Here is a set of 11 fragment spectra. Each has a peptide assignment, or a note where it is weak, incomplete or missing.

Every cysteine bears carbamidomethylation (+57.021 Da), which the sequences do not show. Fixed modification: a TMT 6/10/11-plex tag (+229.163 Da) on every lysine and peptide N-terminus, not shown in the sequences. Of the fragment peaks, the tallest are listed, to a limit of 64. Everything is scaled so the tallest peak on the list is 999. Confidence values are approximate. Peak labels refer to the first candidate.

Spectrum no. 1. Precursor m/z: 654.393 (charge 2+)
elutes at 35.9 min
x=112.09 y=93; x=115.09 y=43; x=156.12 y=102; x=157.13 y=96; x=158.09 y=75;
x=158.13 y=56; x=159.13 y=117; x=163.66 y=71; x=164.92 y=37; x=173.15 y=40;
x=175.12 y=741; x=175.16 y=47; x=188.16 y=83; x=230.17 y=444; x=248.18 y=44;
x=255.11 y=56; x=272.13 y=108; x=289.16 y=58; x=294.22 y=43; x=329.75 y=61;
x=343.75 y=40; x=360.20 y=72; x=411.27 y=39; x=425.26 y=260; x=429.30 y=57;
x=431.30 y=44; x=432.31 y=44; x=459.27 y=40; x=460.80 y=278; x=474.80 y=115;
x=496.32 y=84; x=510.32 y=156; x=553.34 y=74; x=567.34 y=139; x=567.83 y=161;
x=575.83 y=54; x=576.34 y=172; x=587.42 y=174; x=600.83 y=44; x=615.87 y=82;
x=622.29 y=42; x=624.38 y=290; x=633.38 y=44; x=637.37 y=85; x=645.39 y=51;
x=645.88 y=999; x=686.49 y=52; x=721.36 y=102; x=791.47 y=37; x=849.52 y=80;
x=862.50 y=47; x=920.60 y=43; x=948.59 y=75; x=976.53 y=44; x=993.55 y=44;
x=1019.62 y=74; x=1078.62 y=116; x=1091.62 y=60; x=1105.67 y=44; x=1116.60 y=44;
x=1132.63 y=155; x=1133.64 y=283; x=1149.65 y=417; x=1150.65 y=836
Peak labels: 175.12 is y1+ +R | 289.16 is y2+ +N | 360.20 is y3+ +A | 459.27 is y4+ +V | 622.29 is y5+ +M(+31.99) | 721.36 is y6+ +V | 587.42 is b1+ +K | 686.49 is b2+ +V | 849.52 is b3+ +M(+31.99) | 948.59 is b4+ +V | 474.80 is b4++ | 1019.62 is b5+ +A | 510.32 is b5++ | 567.34 is b6++ +N | 158.09 is y1-NH3+ | 272.13 is y2-NH3+ | 920.60 is a4+ | 645.39 is precursor-H2O++ | 645.88 is precursor-NH3++ | 112.09 is R-NH3 immonium | 230.17 is whole tag
Proposed peptides:
  KVM(+31.99)VANR (0.90)

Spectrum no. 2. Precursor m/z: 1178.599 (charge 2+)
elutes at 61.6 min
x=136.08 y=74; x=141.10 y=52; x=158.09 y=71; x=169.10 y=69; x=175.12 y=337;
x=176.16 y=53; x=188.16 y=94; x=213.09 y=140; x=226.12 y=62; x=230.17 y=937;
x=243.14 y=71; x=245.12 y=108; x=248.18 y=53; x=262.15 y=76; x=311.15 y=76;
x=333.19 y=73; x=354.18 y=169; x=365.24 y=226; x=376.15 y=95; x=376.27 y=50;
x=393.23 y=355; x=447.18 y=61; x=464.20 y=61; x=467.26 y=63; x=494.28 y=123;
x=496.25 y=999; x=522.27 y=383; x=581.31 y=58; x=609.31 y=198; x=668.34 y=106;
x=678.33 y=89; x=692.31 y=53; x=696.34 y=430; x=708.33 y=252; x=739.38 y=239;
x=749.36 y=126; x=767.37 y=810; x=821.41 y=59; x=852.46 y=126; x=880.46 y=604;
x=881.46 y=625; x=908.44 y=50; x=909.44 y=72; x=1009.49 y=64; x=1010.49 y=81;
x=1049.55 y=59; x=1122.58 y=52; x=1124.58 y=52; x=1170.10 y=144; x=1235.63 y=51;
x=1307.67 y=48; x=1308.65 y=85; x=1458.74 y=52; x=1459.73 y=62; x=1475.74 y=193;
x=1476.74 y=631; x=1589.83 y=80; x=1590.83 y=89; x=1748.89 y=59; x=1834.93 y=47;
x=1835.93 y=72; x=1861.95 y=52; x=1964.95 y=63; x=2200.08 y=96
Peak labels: 175.12 is y1+ +R | 262.15 is y2+ +S | 333.19 is y3+ +A | 496.25 is y4+ +Y | 708.33 is y6+ +PD | 821.41 is y7+ +L | 908.44 is y8+ +S | 1009.49 is y9+ +T | 1122.58 is y10+ +L | 1475.74 is y14+ | 393.23 is b1+ +Y | 522.27 is b2+ +E | 609.31 is b3+ +S | 696.34 is b4+ +S | 767.37 is b5+ +A | 880.46 is b6+ +L | 158.09 is y1-NH3+ | 245.12 is y2-NH3+ | 678.33 is b4-H2O+ | 749.36 is b5-H2O+ | 365.24 is a1+ | 494.28 is a2+ | 581.31 is a3+ | 668.34 is a4+ | 739.38 is a5+ | 852.46 is a6+ | 141.10 is int(PA-CO) | 169.10 is int(PA) | 213.09 is int(PD) | 226.12 is int(PAG) | 354.18 is int(PAGQ) | 376.15 is int(PDY) | 447.18 is int(PDYA) | 467.26 is int(PAGQL) | 136.08 is Y immonium | 230.17 is whole tag | 881.46 is b6+ iso1 | 909.44 is y8+ iso1 | 1010.49 is y9+ iso1 | 1476.74 is y14+ iso1
Proposed peptides:
  YESSALPAGQLTSLPDYASR selected as M+1 (0.85)

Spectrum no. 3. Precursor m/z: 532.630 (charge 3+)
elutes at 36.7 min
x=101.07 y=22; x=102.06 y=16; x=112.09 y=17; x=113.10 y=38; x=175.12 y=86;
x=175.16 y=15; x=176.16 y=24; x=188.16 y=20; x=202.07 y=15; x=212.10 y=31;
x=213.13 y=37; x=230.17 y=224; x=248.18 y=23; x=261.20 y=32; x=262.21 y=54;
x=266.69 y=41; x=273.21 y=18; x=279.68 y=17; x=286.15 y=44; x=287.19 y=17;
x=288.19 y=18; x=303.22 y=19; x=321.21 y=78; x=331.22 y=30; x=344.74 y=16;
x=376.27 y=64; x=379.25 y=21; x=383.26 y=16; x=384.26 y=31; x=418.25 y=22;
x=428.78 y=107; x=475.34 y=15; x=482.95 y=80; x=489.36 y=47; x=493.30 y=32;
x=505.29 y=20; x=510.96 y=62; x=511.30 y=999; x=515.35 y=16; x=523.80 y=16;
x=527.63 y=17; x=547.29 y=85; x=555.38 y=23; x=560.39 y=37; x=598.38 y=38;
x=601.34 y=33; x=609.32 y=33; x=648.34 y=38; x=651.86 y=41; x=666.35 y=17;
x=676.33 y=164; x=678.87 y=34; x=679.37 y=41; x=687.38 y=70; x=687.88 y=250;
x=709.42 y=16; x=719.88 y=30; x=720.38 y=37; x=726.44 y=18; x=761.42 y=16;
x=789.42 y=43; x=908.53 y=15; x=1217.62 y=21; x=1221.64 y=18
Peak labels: 175.12 is y1+ +R | 266.69 is y2++ +K | 331.22 is b1+ +T | 418.25 is b2+ +S | 547.29 is b3+ +Q(+0.98) | 676.33 is b4+ +E | 789.42 is b5+ +I | 515.35 is y2-NH3+ | 303.22 is a1+ | 648.34 is a4+ | 761.42 is a5+ | 511.30 is precursor-CH4SO+++ | 101.07 is Q immonium | 102.06 is E immonium | 112.09 is R-NH3 immonium | 230.17 is whole tag
Proposed peptides:
  TSQ(+0.98)EIQM(+15.99)KR (0.45)
  TSQ(+0.98)ELQM(+15.99)KR (0.45)
Leucine and isoleucine cannot be told apart here.

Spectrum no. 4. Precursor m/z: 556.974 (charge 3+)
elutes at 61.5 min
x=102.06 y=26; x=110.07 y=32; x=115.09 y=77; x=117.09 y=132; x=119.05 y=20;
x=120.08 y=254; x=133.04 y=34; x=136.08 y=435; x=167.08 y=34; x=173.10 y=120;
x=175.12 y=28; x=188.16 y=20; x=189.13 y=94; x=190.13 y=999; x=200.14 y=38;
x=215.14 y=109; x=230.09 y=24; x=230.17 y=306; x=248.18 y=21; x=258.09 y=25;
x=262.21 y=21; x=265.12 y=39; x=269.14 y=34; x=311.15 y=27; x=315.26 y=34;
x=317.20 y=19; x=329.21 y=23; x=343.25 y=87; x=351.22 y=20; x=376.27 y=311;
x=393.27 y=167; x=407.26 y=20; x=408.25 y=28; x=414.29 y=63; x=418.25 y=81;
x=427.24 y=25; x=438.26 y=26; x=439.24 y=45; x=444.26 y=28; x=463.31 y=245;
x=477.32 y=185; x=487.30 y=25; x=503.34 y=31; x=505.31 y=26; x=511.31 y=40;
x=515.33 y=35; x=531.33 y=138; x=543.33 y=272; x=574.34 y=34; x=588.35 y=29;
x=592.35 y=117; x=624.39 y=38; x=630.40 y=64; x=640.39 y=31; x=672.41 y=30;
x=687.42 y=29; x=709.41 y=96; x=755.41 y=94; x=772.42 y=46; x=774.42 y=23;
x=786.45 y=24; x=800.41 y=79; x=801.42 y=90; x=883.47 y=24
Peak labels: 376.27 is y1+ +K | 463.31 is y2+ +S | 592.35 is y3+ +E | 755.41 is y4+ +Y | 343.25 is b1+ +L | 414.29 is b2+ +A | 543.33 is b3+ +E | 640.39 is b4+ +P | 800.41 is b5+ +C | 574.34 is y3-H2O+ | 315.26 is a1+ | 515.33 is a3+ | 772.42 is a5+ | 102.06 is E immonium | 133.04 is C(cam) immonium | 136.08 is Y immonium | 230.17 is whole tag | 801.42 is b5+ iso1
Proposed peptides:
  LAEPCIYESK selected as M+1 (0.99)

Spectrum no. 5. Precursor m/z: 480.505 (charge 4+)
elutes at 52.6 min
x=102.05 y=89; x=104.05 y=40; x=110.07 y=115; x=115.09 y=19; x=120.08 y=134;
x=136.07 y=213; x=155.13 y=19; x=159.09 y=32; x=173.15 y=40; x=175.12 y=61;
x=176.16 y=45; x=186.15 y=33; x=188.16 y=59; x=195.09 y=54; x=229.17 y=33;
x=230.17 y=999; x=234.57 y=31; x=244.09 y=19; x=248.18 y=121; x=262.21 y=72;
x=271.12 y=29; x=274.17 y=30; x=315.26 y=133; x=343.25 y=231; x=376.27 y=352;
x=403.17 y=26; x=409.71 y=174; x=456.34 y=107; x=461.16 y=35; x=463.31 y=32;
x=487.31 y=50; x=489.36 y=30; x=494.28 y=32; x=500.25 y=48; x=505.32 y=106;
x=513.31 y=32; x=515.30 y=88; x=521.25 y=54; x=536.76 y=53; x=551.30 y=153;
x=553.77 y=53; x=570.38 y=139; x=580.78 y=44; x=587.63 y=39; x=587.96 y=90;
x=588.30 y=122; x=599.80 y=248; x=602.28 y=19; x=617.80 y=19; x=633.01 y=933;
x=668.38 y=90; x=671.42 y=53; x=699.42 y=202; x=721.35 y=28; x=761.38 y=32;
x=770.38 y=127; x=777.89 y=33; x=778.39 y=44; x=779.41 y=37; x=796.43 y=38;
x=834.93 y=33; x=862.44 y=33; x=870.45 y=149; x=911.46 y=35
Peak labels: nothing assigned
Proposed peptides: unidentified

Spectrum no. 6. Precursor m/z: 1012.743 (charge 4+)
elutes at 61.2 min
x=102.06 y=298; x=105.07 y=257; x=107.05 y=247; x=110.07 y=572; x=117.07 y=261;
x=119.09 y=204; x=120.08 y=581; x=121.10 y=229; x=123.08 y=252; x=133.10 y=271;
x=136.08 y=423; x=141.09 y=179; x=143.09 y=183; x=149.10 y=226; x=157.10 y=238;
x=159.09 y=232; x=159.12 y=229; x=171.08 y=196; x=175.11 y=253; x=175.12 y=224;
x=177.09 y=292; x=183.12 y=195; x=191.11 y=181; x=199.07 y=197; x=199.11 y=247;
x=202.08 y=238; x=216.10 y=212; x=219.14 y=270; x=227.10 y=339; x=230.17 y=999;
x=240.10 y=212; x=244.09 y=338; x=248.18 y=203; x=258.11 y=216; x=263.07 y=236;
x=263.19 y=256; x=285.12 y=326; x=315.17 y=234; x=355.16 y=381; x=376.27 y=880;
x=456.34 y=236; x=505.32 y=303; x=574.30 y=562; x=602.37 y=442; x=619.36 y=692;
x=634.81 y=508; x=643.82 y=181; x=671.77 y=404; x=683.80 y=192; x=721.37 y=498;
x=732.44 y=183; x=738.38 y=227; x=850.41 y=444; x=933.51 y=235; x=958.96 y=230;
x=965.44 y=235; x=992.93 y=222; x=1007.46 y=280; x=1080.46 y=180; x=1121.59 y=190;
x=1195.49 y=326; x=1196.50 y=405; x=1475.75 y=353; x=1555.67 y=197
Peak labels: 376.27 is y1+ +K | 505.32 is y2+ +E | 619.36 is y3+ +N | 732.44 is y4+ +L | 933.51 is y6+ +SN | 1121.59 is y8+ +ST | 1475.75 is y11+ +PEQ | 738.38 is y11++ | 574.30 is b4+ | 721.37 is b5+ +F | 850.41 is b6+ +E | 965.44 is b7+ +D | 1080.46 is b8+ +D | 1195.49 is b9+ +D | 216.10 is int(GSA) | 315.17 is int(SNL) | 355.16 is int(PEQ) | 102.06 is E immonium | 120.08 is F immonium | 230.17 is whole tag | 1196.50 is b9+ iso1
Proposed peptides:
  EGSAFEDDDM(+15.99)LVSTSASNLLLEPEQSTSNLNEK selected as M+3 (0.85)

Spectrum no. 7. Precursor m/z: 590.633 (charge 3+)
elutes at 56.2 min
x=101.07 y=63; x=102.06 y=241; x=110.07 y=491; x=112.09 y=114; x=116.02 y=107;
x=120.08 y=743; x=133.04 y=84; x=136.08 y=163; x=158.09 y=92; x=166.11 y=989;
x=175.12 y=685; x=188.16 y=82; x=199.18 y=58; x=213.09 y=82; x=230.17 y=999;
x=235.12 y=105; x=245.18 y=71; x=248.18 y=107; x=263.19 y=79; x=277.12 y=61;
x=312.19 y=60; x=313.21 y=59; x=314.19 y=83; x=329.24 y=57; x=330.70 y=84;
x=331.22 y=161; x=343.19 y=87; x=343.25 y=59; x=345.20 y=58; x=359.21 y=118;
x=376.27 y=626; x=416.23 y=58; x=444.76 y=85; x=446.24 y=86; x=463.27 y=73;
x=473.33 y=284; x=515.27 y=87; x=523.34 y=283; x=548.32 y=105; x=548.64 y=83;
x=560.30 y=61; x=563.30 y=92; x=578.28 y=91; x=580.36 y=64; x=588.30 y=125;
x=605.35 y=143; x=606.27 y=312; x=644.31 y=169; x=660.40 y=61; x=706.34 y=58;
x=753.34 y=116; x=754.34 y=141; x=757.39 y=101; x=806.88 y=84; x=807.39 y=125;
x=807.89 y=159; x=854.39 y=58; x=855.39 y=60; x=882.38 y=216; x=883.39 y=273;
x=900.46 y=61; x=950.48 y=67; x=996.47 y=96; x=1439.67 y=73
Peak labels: 175.12 is y1+ +R | 331.22 is y2+ +R | 166.11 is y2++ | 359.21 is b1+ +E | 446.24 is b2+ +S | 606.27 is b3+ +C | 753.34 is b4+ +F | 882.38 is b5+ +E | 158.09 is y1-NH3+ | 313.21 is y2-H2O+ | 314.19 is y2-NH3+ | 644.31 is y5-NH3+ | 757.39 is y6-NH3+ | 578.28 is a3+ | 854.39 is a5+ | 101.07 is Q immonium | 102.06 is E immonium | 112.09 is R-NH3 immonium | 120.08 is F immonium | 133.04 is C(cam) immonium | 230.17 is whole tag | 754.34 is b4+ iso1 | 855.39 is a5+ iso1 | 883.39 is b5+ iso1
Proposed peptides:
  ESCFELISQDRR selected as M+1 (0.99)

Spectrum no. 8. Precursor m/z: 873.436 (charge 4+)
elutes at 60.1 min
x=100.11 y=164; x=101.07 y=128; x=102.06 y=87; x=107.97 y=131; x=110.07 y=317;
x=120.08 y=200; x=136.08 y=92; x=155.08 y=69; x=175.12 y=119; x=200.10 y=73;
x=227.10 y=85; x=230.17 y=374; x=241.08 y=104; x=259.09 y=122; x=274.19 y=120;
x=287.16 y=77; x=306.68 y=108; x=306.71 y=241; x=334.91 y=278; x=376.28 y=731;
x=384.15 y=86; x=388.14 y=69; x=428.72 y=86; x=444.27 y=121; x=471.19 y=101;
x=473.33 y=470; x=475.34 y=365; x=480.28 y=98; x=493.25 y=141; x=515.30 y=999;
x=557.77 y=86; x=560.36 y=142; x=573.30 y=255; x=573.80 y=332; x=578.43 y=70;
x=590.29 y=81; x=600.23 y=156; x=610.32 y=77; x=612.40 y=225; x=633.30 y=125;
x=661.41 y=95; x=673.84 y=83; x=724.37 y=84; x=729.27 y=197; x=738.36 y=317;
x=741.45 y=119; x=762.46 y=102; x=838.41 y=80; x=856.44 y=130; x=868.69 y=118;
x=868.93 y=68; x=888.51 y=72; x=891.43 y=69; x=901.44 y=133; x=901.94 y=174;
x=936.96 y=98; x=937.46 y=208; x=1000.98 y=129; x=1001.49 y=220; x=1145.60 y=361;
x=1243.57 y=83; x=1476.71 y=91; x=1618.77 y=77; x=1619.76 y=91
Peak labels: 376.28 is y1+ +K | 475.34 is y2+ +V | 612.40 is y3+ +H | 306.71 is y3++ | 741.45 is y4+ +E | 888.51 is y5+ +F | 480.28 is y6++ +A | 1001.49 is y24+++ | 673.84 is b10++ | 738.36 is b11++ +E | 901.44 is b14++ +PTQ | 936.96 is b15++ +A | 1000.98 is b16++ +Q | 868.69 is precursor-NH3++++ | 101.07 is Q immonium | 102.06 is E immonium | 110.07 is H immonium | 120.08 is F immonium | 230.17 is whole tag | 868.93 is precursor-NH3++++ iso1 | 901.94 is b14++ iso1 | 937.46 is b15++ iso1
Proposed peptides:
  TVGTDRETEQEPTQAQVEDADAFEHVK selected as M+2 (0.98)

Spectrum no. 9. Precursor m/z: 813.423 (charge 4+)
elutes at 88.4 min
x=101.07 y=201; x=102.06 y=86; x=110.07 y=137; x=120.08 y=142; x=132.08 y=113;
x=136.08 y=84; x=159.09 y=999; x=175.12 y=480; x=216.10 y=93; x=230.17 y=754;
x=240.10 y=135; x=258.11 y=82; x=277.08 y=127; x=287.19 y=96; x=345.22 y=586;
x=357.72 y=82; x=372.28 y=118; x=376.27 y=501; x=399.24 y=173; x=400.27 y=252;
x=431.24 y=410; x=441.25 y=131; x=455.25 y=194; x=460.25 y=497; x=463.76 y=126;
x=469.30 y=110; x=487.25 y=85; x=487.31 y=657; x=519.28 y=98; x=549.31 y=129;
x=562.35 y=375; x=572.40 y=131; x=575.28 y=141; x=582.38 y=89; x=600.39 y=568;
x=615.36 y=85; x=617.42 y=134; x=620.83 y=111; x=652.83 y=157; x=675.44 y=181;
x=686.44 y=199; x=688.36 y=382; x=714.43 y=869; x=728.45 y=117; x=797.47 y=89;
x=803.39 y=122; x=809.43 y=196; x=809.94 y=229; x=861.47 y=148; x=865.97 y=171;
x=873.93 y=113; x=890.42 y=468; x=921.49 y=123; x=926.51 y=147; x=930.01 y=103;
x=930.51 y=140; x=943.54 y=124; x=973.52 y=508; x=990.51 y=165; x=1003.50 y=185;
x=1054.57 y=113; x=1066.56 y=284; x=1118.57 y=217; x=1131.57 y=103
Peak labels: 175.12 is y1+ +R | 345.22 is y3+ +AV | 460.25 is y4+ +D | 575.28 is y5+ +D | 688.36 is y6+ +I | 803.39 is y7+ +D | 890.42 is y8+ +S | 1003.50 is y9+ +I | 1131.57 is y10+ +Q | 809.43 is y12++ +KE | 865.97 is y13++ +L | 930.01 is y14++ +Q | 973.52 is y15++ +S | 1066.56 is y16++ +W | 287.19 is b1+ +G | 400.27 is b2+ +I | 487.31 is b3+ +S | 600.39 is b4+ +L | 714.43 is b5+ +N | 861.47 is b6+ +M(+15.99) | 990.51 is b7+ +E | 1118.57 is b8+ +Q | 921.49 is y14-NH3++ | 469.30 is b3-H2O+ | 582.38 is b4-H2O+ | 797.47 is b6-CH4SO+ | 926.51 is b7-CH4SO+ | 1054.57 is b8-CH4SO+ | 372.28 is a2+ | 572.40 is a4+ | 686.44 is a5+ | 216.10 is int(SQ) | 240.10 is int(EQ-H2O) | 258.11 is int(EQ) | 277.08 is int(M(+15.99)E) | 615.36 is int(KEQ) | 728.45 is int(QLKE) | 101.07 is Q immonium | 102.06 is E immonium | 159.09 is W immonium | 230.17 is whole tag | 809.94 is y12++ iso1 | 930.51 is y14++ iso1
Proposed peptides:
  GISLNM(+15.99)EQWSQLKEQISDIDDAVR selected as M+1 (0.99)

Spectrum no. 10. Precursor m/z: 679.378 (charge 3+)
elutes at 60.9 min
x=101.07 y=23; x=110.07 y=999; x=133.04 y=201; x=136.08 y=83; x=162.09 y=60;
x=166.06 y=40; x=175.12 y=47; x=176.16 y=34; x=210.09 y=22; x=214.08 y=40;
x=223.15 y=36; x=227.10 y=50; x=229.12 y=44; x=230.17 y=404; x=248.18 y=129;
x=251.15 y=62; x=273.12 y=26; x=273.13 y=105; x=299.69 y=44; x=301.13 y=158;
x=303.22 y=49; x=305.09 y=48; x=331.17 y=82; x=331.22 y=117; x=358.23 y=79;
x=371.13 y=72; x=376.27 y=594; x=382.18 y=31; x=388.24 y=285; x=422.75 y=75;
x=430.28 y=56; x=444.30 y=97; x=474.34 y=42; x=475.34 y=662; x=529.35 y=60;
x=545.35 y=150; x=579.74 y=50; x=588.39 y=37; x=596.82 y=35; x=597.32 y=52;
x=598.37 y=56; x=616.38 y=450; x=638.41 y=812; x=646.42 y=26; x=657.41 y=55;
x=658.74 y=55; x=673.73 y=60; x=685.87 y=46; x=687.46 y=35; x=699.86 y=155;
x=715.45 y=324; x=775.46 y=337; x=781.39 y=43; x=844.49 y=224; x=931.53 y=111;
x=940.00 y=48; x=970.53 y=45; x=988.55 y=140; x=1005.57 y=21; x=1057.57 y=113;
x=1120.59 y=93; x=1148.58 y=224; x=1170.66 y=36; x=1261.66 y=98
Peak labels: 376.27 is y1+ +K | 475.34 is y2+ +V | 638.41 is y3+ +Y | 775.46 is y4+ +H | 388.24 is y4++ | 596.82 is y8++ | 331.22 is b1+ +T | 444.30 is b2+ +L | 545.35 is b3+ +T | 616.38 is b4+ +A | 715.45 is b5+ +V | 844.49 is b6+ +E | 931.53 is b7+ +S | 988.55 is b8+ +G | 1148.58 is b9+ +C | 1261.66 is b10+ +I | 699.86 is b11++ +H | 781.39 is b12++ +Y | 598.37 is b4-H2O+ | 970.53 is b8-H2O+ | 303.22 is a1+ | 588.39 is a4+ | 687.46 is a5+ | 1120.59 is a9+ | 223.15 is int(IH-CO) | 229.12 is int(VE) | 251.15 is int(IH) | 273.13 is int(HY-CO) | 301.13 is int(HY) | 305.09 is int(SGC) | 110.07 is H immonium | 133.04 is C(cam) immonium | 136.08 is Y immonium | 230.17 is whole tag
Proposed peptides:
  TLTAVESGCIHYVK (0.99)

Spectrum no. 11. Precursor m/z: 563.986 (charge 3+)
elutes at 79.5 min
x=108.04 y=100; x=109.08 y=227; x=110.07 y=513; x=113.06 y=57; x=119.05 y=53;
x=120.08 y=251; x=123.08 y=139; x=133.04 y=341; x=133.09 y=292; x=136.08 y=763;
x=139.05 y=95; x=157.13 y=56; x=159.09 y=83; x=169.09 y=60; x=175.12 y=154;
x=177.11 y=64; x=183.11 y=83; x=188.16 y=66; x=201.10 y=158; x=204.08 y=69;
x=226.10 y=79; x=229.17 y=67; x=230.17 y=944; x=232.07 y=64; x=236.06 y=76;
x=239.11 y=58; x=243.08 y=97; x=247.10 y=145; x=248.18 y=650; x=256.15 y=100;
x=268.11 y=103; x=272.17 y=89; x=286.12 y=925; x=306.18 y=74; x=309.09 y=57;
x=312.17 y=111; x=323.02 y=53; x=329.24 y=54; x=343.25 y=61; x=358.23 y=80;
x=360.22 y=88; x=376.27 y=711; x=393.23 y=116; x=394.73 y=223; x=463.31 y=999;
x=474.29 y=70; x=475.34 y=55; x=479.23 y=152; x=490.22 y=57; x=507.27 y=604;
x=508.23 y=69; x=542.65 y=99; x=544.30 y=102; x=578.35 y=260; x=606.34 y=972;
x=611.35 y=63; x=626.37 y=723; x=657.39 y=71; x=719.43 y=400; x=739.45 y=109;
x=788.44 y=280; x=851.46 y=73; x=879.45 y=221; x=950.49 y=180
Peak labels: 376.27 is y1+ +K | 463.31 is y2+ +S | 626.37 is y3+ +Y | 739.45 is y4+ +L | 393.23 is b1+ +Y | 507.27 is b2+ +N | 606.34 is b3+ +V | 719.43 is b4+ +L | 879.45 is b5+ +C | 950.49 is b6+ +A | 578.35 is a3+ | 851.46 is a5+ | 204.08 is int(CA-CO) | 232.07 is int(CA) | 133.04 is C(cam) immonium | 136.08 is Y immonium | 230.17 is whole tag
Proposed peptides:
  YNVLCALYSK selected as M+1 (0.99)

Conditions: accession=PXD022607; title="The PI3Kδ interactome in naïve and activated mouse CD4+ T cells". Source organism: Mus musculus. The sample: material: CD4+ T cell blasts; extract: streptavidin affinity purification; mixed: p110δ-AviTag vs control pull-down, unstimulated vs TCR-stimulated. Digestion was done with trypsin. The fragmentation method was HCD, and the measurements were made on Q Exactive Plus.